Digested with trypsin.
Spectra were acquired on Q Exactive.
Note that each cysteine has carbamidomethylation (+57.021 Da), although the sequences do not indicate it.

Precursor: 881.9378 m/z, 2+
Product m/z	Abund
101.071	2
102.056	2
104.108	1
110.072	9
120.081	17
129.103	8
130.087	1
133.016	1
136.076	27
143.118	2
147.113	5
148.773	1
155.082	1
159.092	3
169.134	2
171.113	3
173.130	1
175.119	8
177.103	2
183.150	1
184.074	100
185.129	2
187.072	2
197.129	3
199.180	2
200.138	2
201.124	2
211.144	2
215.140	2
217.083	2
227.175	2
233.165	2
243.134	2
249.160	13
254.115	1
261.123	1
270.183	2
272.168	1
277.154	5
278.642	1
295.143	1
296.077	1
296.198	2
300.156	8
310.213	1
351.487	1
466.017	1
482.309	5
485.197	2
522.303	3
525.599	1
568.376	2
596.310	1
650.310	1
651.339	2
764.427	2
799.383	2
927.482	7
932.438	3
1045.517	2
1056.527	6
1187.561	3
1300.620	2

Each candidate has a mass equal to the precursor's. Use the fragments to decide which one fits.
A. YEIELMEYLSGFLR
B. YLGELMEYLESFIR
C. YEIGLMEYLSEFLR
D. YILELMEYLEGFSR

Candidate B. The counts of b and y ions that match are 1 for A, 8 for B, 6 for C and 2 for D.

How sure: very strong, 99%
Peak assignments:
| m/z | ion |
|---|---|
| 175.119 | y1 |
| 522.303 | y4 |
| 651.339 | y5 |
| 764.427 | y6 |
| 927.482 | y7 |
| 1056.527 | y8 |
| 1187.561 | y9 |
| 277.154 | b2 |
| 249.160 | a2 |
| 300.156 | internal LGE |
| 120.081 | imm. F |
| 136.076 | imm. Y |